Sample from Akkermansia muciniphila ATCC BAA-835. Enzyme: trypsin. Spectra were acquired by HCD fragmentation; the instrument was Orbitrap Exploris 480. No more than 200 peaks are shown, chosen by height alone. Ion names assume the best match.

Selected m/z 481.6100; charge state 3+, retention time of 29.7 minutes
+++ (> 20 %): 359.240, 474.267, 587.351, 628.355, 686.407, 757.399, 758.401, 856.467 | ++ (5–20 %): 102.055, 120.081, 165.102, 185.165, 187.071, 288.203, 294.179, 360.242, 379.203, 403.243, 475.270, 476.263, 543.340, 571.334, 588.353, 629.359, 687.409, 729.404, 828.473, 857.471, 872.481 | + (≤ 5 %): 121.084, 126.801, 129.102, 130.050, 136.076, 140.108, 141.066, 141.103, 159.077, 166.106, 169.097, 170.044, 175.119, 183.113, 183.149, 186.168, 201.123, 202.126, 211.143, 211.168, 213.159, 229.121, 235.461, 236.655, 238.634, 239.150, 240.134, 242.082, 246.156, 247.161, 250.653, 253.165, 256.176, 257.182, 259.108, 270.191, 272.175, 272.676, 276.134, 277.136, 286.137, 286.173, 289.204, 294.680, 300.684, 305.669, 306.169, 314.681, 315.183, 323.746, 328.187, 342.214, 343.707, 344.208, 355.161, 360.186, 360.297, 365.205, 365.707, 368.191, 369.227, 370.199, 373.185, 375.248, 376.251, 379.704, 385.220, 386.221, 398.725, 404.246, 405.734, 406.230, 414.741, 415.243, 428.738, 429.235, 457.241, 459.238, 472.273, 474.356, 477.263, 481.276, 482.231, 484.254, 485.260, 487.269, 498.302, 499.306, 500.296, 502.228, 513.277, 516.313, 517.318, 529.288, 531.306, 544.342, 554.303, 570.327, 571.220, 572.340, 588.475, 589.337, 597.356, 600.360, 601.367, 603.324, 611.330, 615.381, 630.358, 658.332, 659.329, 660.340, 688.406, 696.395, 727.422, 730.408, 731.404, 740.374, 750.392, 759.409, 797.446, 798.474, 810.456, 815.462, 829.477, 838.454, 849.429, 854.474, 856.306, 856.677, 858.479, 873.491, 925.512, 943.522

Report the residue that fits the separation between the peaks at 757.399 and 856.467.
It works out to 99.068, which fits valine (V) (residue mass 99.068).

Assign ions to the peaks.
y2 246.156, y3 359.240, y4 474.267, y5 587.351, y5 2+ 294.179, y7 815.462, y8 872.481, y9 943.522, b2 256.176, b3 403.243, b4 500.296, b4 2+ 250.653, b5 571.334, b5 2+ 286.173, b6 628.355, b6 2+ 314.681, b7 757.399, b7 2+ 379.203, b8 856.467, b8 2+ 428.738, y3-NH3 342.214, y4-NH3 457.241, y4-NH3 2+ 229.121, y5-NH3 570.327, y7-H2O 797.446, y8-H2O 854.474, y9-H2O 925.512, b2-NH3 239.150, b2-NH3 2+ 120.081, b5-NH3 554.303, b6-NH3 611.330, b7-NH3 740.374, b7-H2O 2+ 370.199, b8-H2O 838.454, a3 375.248, a5 543.340, a6 600.360, a7 729.404, a8 828.473, int. PA-CO 141.103, int. GE-CO 159.077, int. PA 169.097, int. VI-CO 185.165, int. GE 187.071, int. VI 213.159, int. IR 270.191, int. GEV 286.137, int. VID 328.187, int. PAGE 355.161, int. FPAG 373.185, int. DIR 385.220, int. IDIR 498.302, imm E 102.055, int. VI-CO iso1 186.168, y2 iso1 247.161, b2 iso1 257.182, y5 2+ iso1 294.680, b6 2+ iso1 315.183, y3 iso1 360.242, a3 iso1 376.251, b7 2+ iso1 379.704, b3 iso1 404.246, y4 iso1 475.270, int. IDIR iso1 499.306, a5 iso1 544.342, b5 iso1 572.340, y5 iso1 588.353, a6 iso1 601.367, b6 iso1 629.359, b6 iso2 630.358, a7 iso1 730.408, b7 iso1 758.401, b7 iso2 759.409, a8 iso1 829.477, b8 iso1 857.471, b8 iso2 858.479, y8 iso1 873.491

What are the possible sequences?
VRFPAGEVIDIRA
Match probability: 99%

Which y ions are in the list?
y2, y3, y4, y5, y7, y8 and y9.